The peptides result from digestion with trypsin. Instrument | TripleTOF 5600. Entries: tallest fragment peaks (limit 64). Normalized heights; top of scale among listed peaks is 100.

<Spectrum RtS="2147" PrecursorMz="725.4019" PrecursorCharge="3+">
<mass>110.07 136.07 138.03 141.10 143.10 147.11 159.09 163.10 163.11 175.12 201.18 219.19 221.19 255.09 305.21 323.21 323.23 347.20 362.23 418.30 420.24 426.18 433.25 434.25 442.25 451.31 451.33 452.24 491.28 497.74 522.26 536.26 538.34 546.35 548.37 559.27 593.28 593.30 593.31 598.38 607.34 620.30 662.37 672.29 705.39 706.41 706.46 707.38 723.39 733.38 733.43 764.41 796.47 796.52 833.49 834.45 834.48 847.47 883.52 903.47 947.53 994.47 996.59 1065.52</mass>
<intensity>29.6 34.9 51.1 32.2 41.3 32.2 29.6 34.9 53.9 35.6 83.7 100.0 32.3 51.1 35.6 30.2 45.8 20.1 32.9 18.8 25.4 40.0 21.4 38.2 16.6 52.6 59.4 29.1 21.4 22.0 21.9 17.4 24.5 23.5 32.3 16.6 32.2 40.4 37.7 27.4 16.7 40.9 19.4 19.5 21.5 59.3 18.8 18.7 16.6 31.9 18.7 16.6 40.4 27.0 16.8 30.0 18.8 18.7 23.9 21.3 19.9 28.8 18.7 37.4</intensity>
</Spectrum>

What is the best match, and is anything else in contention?
* [iTRAQ8plex]-GC[Carbamidomethyl]ALQC[Carbamidomethyl]AILSPTFK[iTRAQ8plex]: almost certain

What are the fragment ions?
b1	362.23
y5-H2O++	433.25
y1	451.31
b2	522.26
y7-H2O++	546.35
b3	593.30
y2	598.38
y9-NH3++	662.37
y4	796.47
b5	834.45
y5	883.52
b6	994.47
y6	996.59
b7	1065.52

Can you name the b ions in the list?
b1, b2, b3, b5, b6 and b7.

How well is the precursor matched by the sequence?
The calculated m/z comes out at 725.4022, for an error of -0.5 ppm.

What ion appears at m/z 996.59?
That's y6 at m/z 996.59, in other words the last 6 residues (LSPTFK), charge 1+.